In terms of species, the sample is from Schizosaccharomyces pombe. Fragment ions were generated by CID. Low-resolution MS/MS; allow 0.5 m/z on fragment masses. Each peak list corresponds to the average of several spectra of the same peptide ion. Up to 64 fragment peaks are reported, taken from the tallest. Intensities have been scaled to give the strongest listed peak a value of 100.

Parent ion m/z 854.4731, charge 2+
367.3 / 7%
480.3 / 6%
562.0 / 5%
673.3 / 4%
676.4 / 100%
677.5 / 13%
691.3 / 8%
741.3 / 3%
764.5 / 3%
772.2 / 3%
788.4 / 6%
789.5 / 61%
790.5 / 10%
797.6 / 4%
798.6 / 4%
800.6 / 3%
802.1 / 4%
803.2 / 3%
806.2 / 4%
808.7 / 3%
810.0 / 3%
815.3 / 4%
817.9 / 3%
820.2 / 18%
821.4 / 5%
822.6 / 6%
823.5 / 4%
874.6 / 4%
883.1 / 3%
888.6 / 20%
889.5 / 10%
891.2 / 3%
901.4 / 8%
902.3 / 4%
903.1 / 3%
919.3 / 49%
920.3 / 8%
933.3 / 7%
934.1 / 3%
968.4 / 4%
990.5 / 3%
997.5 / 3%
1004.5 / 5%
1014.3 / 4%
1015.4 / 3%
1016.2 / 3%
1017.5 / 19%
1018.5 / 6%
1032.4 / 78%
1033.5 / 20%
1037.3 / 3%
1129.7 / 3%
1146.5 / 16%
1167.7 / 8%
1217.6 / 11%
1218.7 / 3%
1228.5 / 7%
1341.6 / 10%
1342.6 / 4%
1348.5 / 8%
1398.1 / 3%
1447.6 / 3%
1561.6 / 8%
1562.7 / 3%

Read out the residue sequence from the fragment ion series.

For the precursor at m/z 854.4731 in charge state 2+, the neutral mass is 1706.932 Da.

We read the y series from the C-terminus, starting from water plus a proton (19.018):
y? 480.3: +461.3 = a stretch of undetermined residues
y? 676.4: +196.1 = a gap that could be P + V
y? 789.5: +113.1 = L/I
y? 888.6: +99.1 = V
y? 1017.5: +128.9 = E
y? 1146.5: +129.0 = E
y? 1217.6: +71.1 = A
y? 1348.5: +130.9 = M
y? 1447.6: +99.1 = V
From the end of the y ladder to the whole peptide (MH+): 260.3 = a gap that could be E + M, or F + L/I, or L/I + M(+15.99), or P + Y

b-ion series, N-terminus onward, starting at 1.007 (a proton):
b? 691.3: +690.3 = a stretch of undetermined residues
b? 820.2: +128.9 = E
b? 919.3: +99.1 = V
b? 1032.4: +113.1 = L/I
b? 1228.5: +196.1 = a gap that could be P + V
b? 1341.6: +113.1 = L/I
b? 1561.6: +220.0 = a gap that could be G + Y
Final b -> MH+ less water: 128.3 = K/Q

Sequence with mass gaps: [260.3]VMAEEVL[196.1]L[220.0](K/Q). Mass does not tell L from I, so L stands for either.

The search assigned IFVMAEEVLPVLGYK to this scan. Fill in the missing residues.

260.3 Da is IF, whose residues add up to 260.152.
196.1 Da is PV, whose residues add up to 196.121.
220.0 Da is GY, whose residues add up to 220.085.
The whole peptide comes to 1706.932 Da, against 1706.932 measured.

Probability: 99%
Fragment annotation:
y4	480.3
b6-H2O	673.3
y6	676.4
y6 isotope	677.5
b6	691.3
y7	789.5
y7 isotope	790.5
b7	820.2
y8	888.6
y8 isotope	889.5
b8-H2O	901.4
b8-H2O isotope	902.3
b8	919.3
b8 isotope	920.3
a9	1004.5
b9-H2O	1014.3
y9	1017.5
y9 isotope	1018.5
b9	1032.4
b9 isotope	1033.5
y10	1146.5
y11	1217.6
y11 isotope	1218.7
b11	1228.5
b12	1341.6
b12 isotope	1342.6
y12	1348.5
y13	1447.6
b14	1561.6
b14 isotope	1562.7